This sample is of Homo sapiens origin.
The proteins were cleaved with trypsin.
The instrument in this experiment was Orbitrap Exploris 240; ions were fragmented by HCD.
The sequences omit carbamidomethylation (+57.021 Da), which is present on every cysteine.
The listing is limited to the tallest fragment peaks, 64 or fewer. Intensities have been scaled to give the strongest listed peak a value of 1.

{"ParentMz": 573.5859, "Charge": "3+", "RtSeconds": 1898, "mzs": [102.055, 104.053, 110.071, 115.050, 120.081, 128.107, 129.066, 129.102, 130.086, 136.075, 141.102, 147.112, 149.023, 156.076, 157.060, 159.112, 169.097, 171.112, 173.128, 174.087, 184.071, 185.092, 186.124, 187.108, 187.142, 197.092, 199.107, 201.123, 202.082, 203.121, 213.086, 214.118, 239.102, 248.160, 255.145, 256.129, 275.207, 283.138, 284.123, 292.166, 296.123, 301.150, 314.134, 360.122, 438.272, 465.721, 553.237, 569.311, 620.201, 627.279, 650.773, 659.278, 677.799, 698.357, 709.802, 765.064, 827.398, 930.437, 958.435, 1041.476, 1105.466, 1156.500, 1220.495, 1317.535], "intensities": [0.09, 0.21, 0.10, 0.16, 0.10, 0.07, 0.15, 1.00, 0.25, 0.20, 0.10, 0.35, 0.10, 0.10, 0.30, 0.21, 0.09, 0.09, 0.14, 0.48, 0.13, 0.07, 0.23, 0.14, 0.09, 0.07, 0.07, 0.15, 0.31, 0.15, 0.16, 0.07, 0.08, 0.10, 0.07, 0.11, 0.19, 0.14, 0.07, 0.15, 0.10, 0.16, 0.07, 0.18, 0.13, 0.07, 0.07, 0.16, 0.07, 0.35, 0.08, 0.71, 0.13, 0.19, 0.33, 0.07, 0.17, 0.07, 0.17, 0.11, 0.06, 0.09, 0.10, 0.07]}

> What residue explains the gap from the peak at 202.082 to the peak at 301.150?
Peak-to-peak difference 99.068; matches valine (V), residue mass 99.068.

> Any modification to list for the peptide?
Yes. Modification(s): oxidation on M7.

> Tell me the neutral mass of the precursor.
From (m/z − 1.00728) × 3 we get 1717.736 Da.

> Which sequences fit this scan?
NSVTPDM[Oxidation]MEEMYKK [probable, 95%]; NSVTPDMM[Oxidation]EEMYKK [outside chance, 5%]
The site of the modification is ambiguous.

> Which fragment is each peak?
147.112	y(1)
275.207	y(2)
438.272	y(3)
569.311	y(4)
698.357	y(5)
827.398	y(6)
958.435	y(7)
1105.466	y(8)
553.237	y(8)(2+)
1220.495	y(9)
659.278	y(10)(2+)
709.802	y(11)(2+)
202.082	b(2)
301.150	b(3)
129.102	y(1)-H2O
130.086	y(1)-NH3
1041.476	y(8)-CH4SO
1156.500	y(9)-CH4SO
627.279	y(10)-CH4SO(2+)
677.799	y(11)-CH4SO(2+)
184.071	b(2)-H2O
283.138	b(3)-H2O
284.123	b(3)-NH3
174.087	a(2)
159.112	internal-SV-CO
169.097	internal-SV-H2O
171.112	internal-TP-CO
173.128	internal-VT-CO
185.092	internal-PD-CO
187.108	internal-SV
199.107	internal-TP
201.123	internal-VT
213.086	internal-PD
292.166	internal-YK
296.123	internal-TPD-H2O
314.134	internal-TPD
360.122	internal-PDM[Oxidation]
620.201	internal-PDM[Oxidation]ME
102.055	E immonium
104.053	M immonium
136.075	Y immonium

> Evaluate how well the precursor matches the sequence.
By calculation the m/z is 573.5860, which means an error of -0.2 ppm.

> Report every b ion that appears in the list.
b2 and b3.

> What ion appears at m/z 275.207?
Ion y(2) is the peak at m/z 275.207: the last 2 residues (KK), charge 1+.

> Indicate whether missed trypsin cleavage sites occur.
1 found, after K13.